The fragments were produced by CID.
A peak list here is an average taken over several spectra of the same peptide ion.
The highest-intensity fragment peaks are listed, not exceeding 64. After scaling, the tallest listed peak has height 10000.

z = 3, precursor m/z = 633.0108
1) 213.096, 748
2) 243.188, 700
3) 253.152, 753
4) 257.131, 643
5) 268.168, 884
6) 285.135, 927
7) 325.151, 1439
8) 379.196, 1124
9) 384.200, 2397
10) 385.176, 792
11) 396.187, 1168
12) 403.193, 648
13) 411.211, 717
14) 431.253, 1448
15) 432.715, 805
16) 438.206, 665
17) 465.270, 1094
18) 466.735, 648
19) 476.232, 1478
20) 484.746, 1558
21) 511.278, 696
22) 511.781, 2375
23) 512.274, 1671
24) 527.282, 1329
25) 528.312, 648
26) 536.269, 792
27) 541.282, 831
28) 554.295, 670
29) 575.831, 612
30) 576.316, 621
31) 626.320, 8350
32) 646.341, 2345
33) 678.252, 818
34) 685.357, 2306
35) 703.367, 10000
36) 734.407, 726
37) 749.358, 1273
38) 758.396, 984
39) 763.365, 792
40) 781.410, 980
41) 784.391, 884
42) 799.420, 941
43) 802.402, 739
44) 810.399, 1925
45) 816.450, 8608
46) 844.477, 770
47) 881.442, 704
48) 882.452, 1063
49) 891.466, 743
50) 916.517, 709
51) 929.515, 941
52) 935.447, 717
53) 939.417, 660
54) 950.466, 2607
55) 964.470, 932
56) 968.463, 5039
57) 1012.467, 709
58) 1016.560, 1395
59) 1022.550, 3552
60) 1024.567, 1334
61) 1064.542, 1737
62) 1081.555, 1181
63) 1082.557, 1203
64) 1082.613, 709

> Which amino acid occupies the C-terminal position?
Lysine (K).

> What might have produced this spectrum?
FHVLEPSASLLGSQGINK, probability 99%

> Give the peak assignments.
257.131: a2, 285.135: b2, 384.200: b3, 431.253: y4, 465.270: y9(2+), 484.746: b9(2+), 541.282: b10(2+), 626.320: b5, 646.341: y6, 685.357: y7-H2O, 703.367: y7, 799.420: y8-NH3, 810.399: b7, 816.450: y8, 881.442: b8, 929.515: y9, 950.466: b9-H2O, 968.463: b9, 1016.560: y10, 1081.555: b10, 1082.557: b10 iso1

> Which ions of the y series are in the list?
y4, y6, y7, y8, y9 and y10.

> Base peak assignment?
mz=703.367; ion=y7; description=the last 7 residues (GSQGINK), charge 1+

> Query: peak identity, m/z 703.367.
At m/z 703.367: y7, corresponding to the last 7 residues (GSQGINK), charge 1+.

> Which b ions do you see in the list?
b2, b3, b5, b7, b8, b9 and b10.